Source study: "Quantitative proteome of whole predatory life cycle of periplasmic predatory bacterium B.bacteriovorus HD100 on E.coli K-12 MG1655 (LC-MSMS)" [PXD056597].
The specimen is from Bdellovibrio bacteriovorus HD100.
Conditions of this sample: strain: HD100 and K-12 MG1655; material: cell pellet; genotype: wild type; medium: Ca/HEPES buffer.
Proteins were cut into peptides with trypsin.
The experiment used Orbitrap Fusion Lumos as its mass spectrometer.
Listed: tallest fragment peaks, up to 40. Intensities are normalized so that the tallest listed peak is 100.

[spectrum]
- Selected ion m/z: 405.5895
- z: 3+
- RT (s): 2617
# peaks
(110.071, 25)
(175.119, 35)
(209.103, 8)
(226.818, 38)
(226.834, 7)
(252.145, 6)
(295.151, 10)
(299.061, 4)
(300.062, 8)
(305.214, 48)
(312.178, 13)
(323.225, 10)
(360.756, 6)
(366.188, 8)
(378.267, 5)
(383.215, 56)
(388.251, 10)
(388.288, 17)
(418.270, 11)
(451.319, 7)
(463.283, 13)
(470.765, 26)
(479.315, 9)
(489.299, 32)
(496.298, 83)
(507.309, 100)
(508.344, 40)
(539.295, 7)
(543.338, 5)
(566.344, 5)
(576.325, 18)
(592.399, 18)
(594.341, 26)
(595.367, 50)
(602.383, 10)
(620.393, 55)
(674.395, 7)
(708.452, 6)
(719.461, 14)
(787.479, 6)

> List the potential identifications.
[+304.2071]-TTIVIAHR (almost certain)

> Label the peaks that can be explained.
110.07 imm H, 175.12 y1, 209.10 int AH, 295.15 y2-NH3, 305.21 tag ion, 312.18 y2, 366.19 y3-NH3, 378.27 a1, 383.22 y3, 479.32 a2, 489.30 b2-H2O, 496.30 y4, 507.31 b2, 592.40 a3, 595.37 y5, 602.38 b3-H2O, 620.39 b3, 708.45 y6, 719.46 b4

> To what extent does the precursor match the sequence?
By calculation the m/z is 405.5895, which means an error of -0.1 ppm.

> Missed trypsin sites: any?
The peptide contains none.